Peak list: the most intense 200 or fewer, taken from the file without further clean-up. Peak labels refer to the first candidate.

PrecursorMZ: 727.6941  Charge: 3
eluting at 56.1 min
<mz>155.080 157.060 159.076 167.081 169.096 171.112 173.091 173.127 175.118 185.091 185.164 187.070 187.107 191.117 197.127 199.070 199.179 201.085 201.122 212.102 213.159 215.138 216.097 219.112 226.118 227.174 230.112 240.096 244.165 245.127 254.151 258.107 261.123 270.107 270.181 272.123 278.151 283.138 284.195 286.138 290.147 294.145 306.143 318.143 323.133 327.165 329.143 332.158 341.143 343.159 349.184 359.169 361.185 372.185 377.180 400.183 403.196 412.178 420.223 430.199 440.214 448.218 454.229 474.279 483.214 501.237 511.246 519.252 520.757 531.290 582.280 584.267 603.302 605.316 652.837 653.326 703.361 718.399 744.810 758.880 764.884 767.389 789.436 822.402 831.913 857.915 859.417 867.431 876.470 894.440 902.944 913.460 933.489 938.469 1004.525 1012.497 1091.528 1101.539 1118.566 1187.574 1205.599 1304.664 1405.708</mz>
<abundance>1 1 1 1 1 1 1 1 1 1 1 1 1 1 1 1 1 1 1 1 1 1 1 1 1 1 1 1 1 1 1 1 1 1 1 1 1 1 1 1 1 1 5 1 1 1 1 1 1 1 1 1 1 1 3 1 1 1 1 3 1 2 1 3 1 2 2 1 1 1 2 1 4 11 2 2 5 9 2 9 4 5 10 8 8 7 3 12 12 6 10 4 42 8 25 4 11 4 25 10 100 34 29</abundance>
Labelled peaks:
m/z 1205.599: y11+
m/z 933.489: y8+
m/z 1304.664: y12+
m/z 1405.708: y13+
m/z 1118.566: y10+
m/z 1004.525: y9+
m/z 867.431: y16++
m/z 876.470: y7+
m/z 605.316: y4+
m/z 789.436: y6+
m/z 902.944: y17++
m/z 758.880: y14-NH3++
m/z 718.399: y5+
m/z 938.469: y18++
m/z 831.913: y15++
m/z 894.440: y17-NH3++
m/z 767.389: y14++
m/z 306.143: b3+
m/z 703.361: y13++
m/z 603.302: y11++
m/z 1101.539: y10-NH3+
m/z 377.180: b4+
m/z 474.279: y3+
m/z 448.218: b5+
m/z 501.237: b6-H2O+
m/z 652.837: y12++
m/z 359.169: b4-H2O+
m/z 519.252: b6+
m/z 290.147: AFA internal
m/z 219.112: AF internal
m/z 403.196: SAIM internal
m/z 212.102: QT-H2O internal
m/z 420.223: a5+
m/z 329.143: AEQ internal
m/z 258.107: EQ internal
m/z 159.076: b2+
m/z 361.185: AFAA internal
m/z 400.183: AAEQ internal
m/z 201.085: AE internal
m/z 349.184: a4+
m/z 230.112: QT internal
m/z 343.159: AAAE internal
m/z 240.096: EQ-H2O internal
m/z 191.117: AF-CO internal
m/z 272.123: AAE internal
m/z 201.122: TV internal
m/z 175.118: y1+
m/z 372.185: VSNA internal
m/z 173.127: TV-CO internal
m/z 216.097: AGS internal
m/z 173.091: AE-CO internal
m/z 169.096: VS-H2O internal
m/z 278.151: a3+
m/z 187.107: VS internal
Putative peptide: SAFAAAEQTVSNAGSAIMK(cam)NR
Est. probability: 0.70

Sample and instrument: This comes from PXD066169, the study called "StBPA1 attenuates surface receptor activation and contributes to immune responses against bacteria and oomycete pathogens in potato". The sample comes from Solanum tuberosum. Conditions of this sample: material: recombinant protein (GST-StBPA) in vitro kinase reaction; treatment: MBP-StBAK1 kinase domain. The sample was digested using trypsin. Acquired on Q Exactive.